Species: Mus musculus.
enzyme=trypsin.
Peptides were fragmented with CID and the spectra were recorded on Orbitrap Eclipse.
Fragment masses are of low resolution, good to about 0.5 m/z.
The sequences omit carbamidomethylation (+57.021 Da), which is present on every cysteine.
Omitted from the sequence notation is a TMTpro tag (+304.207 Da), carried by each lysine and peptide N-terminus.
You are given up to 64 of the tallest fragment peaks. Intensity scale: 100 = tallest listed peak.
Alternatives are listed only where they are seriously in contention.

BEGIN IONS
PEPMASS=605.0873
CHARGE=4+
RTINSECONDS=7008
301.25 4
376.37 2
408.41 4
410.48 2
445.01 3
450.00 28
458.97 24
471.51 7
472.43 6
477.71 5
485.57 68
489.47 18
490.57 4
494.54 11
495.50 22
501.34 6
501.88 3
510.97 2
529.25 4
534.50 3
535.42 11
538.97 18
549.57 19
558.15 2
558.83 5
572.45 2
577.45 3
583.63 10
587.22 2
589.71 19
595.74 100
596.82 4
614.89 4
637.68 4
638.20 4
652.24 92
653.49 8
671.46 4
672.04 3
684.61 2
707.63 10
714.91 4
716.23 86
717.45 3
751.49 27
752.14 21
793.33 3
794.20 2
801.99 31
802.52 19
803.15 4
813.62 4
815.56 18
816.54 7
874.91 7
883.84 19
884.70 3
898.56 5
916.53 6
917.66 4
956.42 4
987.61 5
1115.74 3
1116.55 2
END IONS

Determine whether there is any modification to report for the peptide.
No, nothing to report.

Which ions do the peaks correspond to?
  376.37 b1
  458.97 b5^2
  489.47 b2
  490.57 b2+i
  494.54 b6^2
  495.50 y8^2 or y13-H2O^3
  535.42 y4-H2O or y14^3
  538.97 y9^2
  589.71 y15^3
  595.74 y10^2
  652.24 y11^2
  671.46 b9^2
  716.23 y12^2
  751.49 y13^2
  801.99 y14^2
  815.56 b4
  816.54 b4+i
  883.84 y15^2
  898.56 b5-H2O
  916.53 b5
  917.66 b5+i
  987.61 b6
  1115.74 b7
  1116.55 b7+i

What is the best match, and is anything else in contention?
AIYYTAQIISGLEHLHQR
Confidence: 0.99